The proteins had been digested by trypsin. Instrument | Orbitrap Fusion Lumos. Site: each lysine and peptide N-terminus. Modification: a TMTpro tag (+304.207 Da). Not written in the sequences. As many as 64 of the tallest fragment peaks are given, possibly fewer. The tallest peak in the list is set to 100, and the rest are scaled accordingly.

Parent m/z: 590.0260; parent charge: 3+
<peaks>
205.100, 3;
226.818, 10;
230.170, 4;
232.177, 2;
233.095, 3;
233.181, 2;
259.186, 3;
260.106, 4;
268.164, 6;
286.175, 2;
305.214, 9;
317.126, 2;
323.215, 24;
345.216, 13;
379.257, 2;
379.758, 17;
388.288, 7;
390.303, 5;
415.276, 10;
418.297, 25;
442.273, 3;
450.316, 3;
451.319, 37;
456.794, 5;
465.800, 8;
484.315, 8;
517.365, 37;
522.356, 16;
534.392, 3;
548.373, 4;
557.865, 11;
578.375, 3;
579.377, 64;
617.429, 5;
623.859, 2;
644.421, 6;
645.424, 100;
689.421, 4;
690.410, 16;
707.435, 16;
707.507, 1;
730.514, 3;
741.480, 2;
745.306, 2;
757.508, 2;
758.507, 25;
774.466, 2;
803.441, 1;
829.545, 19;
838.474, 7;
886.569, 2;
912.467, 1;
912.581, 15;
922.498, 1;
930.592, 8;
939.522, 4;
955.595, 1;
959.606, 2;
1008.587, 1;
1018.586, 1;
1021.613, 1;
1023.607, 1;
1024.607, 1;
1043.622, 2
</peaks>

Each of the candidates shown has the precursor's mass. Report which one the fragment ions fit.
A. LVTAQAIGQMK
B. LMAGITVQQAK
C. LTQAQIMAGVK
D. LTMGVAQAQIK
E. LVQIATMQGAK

The answer is E. b and y ion matches: 3 for A, 3 for B, 2 for C, 2 for D and 12 for E.

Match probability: 99%
What each peak is: y1 at 451.32 | y2 at 522.36 | y3 at 579.38 | y4 at 707.44 | y5 at 838.47 | y6 at 939.52 | b1 at 418.30 | b2 at 517.37 | b3 at 645.42 | b4 at 758.51 | b5 at 829.55 | b6 at 930.59 | y4-H2O at 689.42 | y4-NH3 at 690.41 | y6-NH3 at 922.50 | b4-NH3 at 741.48 | b6-H2O at 912.58 | b7-H2O at 1043.62 | a1 at 390.30 | a3 at 617.43 | a4 at 730.51 | int. TM-CO at 205.10 | int. TM at 233.10 | int. MQ at 260.11 | int. IAT-H2O at 268.16 | int. IAT at 286.18 | int. MQG at 317.13 | cleaved tag at 305.21